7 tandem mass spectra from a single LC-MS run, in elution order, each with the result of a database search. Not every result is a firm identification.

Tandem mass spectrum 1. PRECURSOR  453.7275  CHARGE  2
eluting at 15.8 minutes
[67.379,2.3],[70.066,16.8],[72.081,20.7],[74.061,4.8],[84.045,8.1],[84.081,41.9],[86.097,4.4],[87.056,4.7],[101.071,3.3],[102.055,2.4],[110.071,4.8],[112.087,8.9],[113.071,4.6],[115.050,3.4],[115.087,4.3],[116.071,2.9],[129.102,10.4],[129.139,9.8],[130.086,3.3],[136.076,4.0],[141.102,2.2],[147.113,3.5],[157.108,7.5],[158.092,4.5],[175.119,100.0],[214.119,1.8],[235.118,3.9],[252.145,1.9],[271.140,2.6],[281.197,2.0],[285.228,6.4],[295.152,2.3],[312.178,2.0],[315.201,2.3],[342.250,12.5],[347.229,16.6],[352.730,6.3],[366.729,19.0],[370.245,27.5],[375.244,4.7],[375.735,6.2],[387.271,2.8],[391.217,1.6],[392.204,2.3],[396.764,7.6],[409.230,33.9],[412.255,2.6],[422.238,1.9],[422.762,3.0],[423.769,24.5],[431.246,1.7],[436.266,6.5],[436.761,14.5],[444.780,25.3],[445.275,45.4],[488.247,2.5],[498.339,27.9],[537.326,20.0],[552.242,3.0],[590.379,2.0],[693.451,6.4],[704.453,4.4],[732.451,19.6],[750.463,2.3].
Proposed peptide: no confident match

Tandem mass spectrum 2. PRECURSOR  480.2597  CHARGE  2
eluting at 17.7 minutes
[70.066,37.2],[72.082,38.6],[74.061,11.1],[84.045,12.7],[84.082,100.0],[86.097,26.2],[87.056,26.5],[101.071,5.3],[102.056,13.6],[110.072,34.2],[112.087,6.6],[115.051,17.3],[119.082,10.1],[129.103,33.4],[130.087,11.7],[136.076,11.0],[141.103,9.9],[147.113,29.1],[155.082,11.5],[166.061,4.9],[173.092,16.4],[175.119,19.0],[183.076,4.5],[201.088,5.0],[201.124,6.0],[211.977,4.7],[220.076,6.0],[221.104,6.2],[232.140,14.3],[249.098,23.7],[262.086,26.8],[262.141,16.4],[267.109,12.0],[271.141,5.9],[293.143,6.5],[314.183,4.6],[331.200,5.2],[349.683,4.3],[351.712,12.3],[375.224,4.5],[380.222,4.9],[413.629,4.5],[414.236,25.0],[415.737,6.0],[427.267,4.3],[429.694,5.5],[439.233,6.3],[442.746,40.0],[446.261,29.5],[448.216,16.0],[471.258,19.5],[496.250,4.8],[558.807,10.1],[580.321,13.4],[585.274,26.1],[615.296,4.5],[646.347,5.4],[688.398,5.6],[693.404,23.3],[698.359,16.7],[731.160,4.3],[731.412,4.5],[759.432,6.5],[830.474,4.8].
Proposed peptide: EAAK[+114.0429]ALDK [0.95]
Peaks accounted for:
84.05	E-H2O immonium
84.08	K-NH3 immonium
86.10	L/I immonium
102.06	a1
129.10	y1-H2O
130.09	y1-NH3
147.11	y1
173.09	a2
183.08	b2-H2O
201.09	b2
262.14	y2
375.22	y3
380.22	y6^2
415.74	y7^2
427.27	internal K[+114.0429]AL
446.26	y4
471.26	p-H2O^2
496.25	b4-H2O
688.40	y5
759.43	y6
830.47	y7

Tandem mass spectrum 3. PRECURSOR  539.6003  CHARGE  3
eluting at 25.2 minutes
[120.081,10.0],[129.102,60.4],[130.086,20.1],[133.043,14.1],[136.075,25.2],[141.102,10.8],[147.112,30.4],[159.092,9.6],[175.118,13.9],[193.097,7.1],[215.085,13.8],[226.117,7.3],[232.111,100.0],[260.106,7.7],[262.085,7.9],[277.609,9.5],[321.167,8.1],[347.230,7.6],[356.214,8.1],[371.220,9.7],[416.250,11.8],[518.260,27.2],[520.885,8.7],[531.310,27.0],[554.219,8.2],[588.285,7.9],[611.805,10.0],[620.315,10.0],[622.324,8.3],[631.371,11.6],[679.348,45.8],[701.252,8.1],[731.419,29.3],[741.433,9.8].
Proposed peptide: not identified

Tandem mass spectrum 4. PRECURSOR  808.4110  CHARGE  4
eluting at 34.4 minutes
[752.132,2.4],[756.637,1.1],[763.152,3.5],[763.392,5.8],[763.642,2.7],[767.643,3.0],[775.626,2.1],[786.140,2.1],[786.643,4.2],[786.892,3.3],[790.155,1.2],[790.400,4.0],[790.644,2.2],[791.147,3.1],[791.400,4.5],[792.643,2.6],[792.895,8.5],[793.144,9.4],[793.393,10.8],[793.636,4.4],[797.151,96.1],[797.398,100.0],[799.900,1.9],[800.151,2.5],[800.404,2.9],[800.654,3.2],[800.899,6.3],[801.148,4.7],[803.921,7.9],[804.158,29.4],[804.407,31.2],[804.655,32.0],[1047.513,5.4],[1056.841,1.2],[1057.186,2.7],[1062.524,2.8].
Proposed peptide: unidentified

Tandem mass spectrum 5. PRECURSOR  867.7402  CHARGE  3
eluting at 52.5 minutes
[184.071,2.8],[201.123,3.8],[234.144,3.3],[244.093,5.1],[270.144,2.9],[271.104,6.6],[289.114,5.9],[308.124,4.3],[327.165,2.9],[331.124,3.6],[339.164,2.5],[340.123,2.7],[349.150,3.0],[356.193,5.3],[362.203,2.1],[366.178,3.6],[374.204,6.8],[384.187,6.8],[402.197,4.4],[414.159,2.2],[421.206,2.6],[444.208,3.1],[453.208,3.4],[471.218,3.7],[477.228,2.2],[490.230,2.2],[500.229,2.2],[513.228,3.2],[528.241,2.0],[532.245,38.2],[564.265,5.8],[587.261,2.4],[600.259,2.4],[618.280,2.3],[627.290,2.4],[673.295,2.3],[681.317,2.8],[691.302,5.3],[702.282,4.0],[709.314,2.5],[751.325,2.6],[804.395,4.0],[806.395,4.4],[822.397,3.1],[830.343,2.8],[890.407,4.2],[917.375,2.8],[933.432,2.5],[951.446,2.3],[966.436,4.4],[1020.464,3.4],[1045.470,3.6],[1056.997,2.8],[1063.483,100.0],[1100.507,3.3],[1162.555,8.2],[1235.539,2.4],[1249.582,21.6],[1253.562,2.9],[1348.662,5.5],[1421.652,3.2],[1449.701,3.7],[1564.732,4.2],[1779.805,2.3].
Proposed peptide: not identified

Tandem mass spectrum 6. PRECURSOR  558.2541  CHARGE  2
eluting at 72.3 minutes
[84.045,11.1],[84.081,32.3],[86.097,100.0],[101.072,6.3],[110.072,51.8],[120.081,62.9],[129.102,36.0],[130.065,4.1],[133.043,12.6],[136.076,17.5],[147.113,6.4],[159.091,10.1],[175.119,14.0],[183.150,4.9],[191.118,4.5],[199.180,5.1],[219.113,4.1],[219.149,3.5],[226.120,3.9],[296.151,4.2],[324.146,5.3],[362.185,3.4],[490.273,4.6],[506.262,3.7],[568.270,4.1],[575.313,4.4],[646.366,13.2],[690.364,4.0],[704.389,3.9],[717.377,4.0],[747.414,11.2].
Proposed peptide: none found

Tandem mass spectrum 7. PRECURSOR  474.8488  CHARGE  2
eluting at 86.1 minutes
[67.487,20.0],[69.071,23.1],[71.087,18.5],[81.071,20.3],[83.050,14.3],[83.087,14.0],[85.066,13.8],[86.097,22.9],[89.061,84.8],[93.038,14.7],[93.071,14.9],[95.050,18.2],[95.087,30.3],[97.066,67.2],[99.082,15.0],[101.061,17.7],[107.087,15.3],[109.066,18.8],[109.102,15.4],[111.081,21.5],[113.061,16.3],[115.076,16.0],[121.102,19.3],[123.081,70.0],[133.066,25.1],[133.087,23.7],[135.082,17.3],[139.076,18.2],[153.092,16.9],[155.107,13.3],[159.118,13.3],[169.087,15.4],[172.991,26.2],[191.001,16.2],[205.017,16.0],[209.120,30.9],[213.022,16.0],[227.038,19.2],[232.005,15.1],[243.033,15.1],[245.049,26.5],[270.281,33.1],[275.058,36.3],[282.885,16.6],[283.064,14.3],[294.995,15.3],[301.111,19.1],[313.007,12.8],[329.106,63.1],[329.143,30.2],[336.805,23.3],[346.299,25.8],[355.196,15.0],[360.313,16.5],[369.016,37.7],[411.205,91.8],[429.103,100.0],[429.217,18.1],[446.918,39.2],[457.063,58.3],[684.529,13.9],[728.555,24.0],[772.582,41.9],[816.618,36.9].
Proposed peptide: no reliable match

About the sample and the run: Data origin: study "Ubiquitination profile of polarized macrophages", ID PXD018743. The sample was taken from Mus musculus. Experimental condition: material: macrophages; treatment: vehicle (PBS); extract: K-ε-GG ubiquitin remnant peptide enrichment. The proteins had been digested by trypsin. Spectra from Q Exactive, fragmentation method HCD.